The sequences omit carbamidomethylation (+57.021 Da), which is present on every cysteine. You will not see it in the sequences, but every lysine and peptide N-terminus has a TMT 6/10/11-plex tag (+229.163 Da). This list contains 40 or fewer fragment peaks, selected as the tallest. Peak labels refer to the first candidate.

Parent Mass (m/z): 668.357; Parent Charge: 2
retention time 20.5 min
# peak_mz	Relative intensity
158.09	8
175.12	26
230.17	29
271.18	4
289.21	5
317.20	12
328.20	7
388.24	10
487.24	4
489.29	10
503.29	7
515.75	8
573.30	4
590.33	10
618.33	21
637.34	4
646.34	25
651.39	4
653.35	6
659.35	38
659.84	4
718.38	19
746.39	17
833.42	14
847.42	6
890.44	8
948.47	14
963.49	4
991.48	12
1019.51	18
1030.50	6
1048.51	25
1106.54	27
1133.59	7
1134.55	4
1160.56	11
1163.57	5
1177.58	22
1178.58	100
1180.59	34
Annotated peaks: 175.12: y1 | 503.29: y5 | 590.33: y6 | 718.38: y7 | 847.42: y8 | 948.47: y9 | 1019.51: y10 | 317.20: b1 | 388.24: b2 | 489.29: b3 | 618.33: b4 | 746.39: b5 | 833.42: b6 | 890.44: b7 | 991.48: b8 | 1048.51: b9 | 158.09: y1-NH3 | 271.18: y2-NH3 | 328.20: y3-NH3 | 573.30: y6-NH3 | 1030.50: b9-H2O | 289.21: a1 | 963.49: a8 | 659.35: p-H2O²⁺ | 659.84: p-NH3²⁺ | 230.17: tag ion
Putative peptide: SATEQSGTGIR
Probability correct: 0.99
Molecular formula: C51[13C]4H95N16[15N]O21 | Monoisotopic mass: 1334.6993 Da | Share of listed intensity explained: 56% | Bonds covered: 10 of 10 | Residues the ladder does not order: none

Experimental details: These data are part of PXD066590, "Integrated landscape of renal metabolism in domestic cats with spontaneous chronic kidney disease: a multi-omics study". Taxon: Felis catus. The sample was digested using trypsin. MS/MS acquired on Orbitrap Fusion Lumos.